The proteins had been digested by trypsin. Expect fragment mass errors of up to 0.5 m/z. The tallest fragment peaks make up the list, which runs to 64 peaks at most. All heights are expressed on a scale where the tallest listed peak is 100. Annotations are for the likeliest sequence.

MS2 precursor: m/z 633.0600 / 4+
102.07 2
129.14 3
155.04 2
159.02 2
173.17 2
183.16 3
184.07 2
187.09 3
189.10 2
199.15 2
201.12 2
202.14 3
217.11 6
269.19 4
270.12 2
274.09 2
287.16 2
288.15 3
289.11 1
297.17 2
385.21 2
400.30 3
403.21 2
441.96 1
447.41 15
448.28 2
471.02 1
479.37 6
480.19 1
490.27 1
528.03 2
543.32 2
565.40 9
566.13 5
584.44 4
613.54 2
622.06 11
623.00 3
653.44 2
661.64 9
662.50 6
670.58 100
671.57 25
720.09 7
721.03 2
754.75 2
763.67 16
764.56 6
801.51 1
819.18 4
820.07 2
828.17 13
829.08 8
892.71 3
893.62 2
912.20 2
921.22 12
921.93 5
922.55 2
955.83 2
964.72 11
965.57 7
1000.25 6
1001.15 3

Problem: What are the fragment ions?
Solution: 400.30 is y3+ | 479.37 is y8++ | 565.40 is y10++ | 622.06 is y11++ | 670.58 is y12++ | 447.41 is y12+++ | 720.09 is y13++ | 763.67 is y14++ | 828.17 is y15++ | 892.71 is y16++ | 921.22 is y17++ | 964.72 is y18++ | 1000.25 is y19++ | 202.14 is b3+ | 297.17 is b4-H2O+

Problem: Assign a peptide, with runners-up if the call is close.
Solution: GGSISEASGEESVPLGDRGSQEKPR
How sure: almost certain, 99%

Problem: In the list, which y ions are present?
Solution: y3, y8, y10, y11, y12, y13, y14, y15, y16, y17, y18 and y19.

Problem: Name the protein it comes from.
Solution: Junctional sarcoplasmic reticulum protein 1 (Jsrp1, Q3MI48), residues 221 to 245.

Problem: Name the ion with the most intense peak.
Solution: mz=670.58; ion=y12++; description=the last 12 residues (PLGDRGSQEKPR), charge 2+

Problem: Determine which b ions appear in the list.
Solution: b3.